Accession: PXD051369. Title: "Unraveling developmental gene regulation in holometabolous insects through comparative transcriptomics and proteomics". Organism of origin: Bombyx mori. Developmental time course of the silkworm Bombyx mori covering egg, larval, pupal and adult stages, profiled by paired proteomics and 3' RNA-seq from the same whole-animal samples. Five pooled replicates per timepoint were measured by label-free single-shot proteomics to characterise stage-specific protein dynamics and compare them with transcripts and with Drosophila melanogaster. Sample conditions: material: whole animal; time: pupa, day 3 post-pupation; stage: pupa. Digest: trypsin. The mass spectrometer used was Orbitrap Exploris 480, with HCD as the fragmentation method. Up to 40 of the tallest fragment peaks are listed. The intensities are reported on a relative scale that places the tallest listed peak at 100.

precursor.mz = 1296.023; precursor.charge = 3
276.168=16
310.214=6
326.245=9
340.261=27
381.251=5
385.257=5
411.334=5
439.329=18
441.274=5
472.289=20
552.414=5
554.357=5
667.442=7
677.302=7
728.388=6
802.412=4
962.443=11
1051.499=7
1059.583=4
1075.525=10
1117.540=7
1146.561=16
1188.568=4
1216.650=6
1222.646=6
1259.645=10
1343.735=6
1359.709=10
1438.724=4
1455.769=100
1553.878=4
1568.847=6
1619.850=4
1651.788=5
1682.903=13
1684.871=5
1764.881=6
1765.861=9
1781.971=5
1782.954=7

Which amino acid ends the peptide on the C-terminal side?
Arginine, written R.

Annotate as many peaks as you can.
310.21 int. IPV, 326.25 int. LIV, 340.26 b3, 381.25 int. PVIA, 385.26 y3, 411.33 a4, 439.33 b4, 441.27 int. IVLD, 472.29 y4, 552.41 b5, 667.44 b6, 677.30 int. PAQDHQ, 728.39 y13²⁺, 802.41 y7, 962.44 y8, 1075.53 y9, 1146.56 y10, 1259.65 y11, 1343.74 b12, 1455.77 y13, 1553.88 b14, 1568.85 y14, 1682.90 y15, 1781.97 y16

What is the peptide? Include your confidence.
* LLIVLDPAQDHQPITEASYVNIPVIALC(cam)NTDSPLR [0.99]

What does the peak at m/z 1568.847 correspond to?
m/z 1568.847: y14, the last 14 residues (IPVIALCNTDSPLR), charge 1+.